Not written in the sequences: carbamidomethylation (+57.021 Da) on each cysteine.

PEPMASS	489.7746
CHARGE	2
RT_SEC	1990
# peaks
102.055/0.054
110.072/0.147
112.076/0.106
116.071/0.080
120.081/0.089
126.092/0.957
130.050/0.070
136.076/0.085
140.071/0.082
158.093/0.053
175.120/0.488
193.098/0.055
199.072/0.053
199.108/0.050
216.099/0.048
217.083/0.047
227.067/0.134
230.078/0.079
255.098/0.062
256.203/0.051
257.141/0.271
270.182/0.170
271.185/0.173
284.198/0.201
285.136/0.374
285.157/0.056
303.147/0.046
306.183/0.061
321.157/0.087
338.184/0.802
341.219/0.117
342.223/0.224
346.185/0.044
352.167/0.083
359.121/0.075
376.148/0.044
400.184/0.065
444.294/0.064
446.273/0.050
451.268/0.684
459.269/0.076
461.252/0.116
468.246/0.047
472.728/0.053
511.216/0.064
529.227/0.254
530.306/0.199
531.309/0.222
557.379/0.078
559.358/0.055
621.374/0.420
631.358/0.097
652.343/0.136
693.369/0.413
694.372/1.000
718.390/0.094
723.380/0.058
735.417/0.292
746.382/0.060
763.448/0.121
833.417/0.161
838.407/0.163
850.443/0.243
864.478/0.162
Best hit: NTGFLK[Acetyl]TR
How sure: 90%
Chemical formula: C43H71N13O13
Backbone bonds with an ion: 4 of 7
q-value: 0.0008
Protein: Negative regulator of RAS-cAMP pathway (MKS1, P34072)
Protein positions: 527-534
Stretches of unproven order: N1-T2, G3-F4, K6-T7
Labelled peaks:
ion	m/z
y1	175.12
y3	446.27
y4	559.36
y6	763.45
b2	216.10
y1-NH3	158.09
b2-NH3	199.07
Imm-F	120.08
Imm-K(ac)-NH3	126.09

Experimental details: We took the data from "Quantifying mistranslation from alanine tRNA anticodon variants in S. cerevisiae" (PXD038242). The sample was taken from Saccharomyces cerevisiae. Conditions of this sample: material: cells; medium: medium lacking leucine and uracil. Protease used: trypsin. Acquired on Orbitrap Eclipse with HCD.